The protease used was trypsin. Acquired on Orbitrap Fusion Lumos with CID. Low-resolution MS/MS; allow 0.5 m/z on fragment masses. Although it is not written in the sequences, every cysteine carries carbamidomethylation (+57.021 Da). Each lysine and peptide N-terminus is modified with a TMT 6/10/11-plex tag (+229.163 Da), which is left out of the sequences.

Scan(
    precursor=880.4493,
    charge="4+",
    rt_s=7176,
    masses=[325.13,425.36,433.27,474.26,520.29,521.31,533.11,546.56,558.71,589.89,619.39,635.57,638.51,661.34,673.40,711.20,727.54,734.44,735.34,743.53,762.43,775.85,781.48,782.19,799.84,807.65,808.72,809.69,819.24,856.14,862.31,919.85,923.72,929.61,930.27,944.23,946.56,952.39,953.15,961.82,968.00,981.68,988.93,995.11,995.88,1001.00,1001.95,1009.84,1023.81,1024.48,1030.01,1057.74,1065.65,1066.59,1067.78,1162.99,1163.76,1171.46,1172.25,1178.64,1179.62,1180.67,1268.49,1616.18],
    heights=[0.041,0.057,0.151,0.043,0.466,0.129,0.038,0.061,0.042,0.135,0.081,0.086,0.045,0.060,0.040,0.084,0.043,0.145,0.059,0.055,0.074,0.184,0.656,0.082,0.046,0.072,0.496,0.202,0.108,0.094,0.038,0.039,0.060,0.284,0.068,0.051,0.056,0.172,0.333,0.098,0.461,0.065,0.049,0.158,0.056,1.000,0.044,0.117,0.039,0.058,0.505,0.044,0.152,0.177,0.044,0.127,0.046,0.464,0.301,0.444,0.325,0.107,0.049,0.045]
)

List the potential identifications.
LMSSNSTDLPLNIECFM(ox)NDKDVSGK
Reliability: confident, 99%

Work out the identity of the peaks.
y16(3+) 781.48 | b13(2+) 808.72 | y3 520.29 | y16(2+) 1171.46 | b9 1178.64 | b15(2+) 953.15 | b9 isotope 1179.62 | y12(2+) 952.39 | b8 1065.65 | y2 433.27 | y5 734.44 | b9(2+) 589.89 | y3 isotope 521.31 | y12(3+) 635.57 | y14(3+) 711.20 | y4 619.39 | b5 762.43 | y6(2+) 546.56 | y5 isotope 735.34 | b2 474.26 | y20(3+) 919.85

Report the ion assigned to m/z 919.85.
m/z 919.85 is assigned as y20(3+), that is, the last 20 residues (STDLPLNIECFMNDKDVSGK), charge 3+.

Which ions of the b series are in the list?
b2, b5, b8, b9, b13 and b15.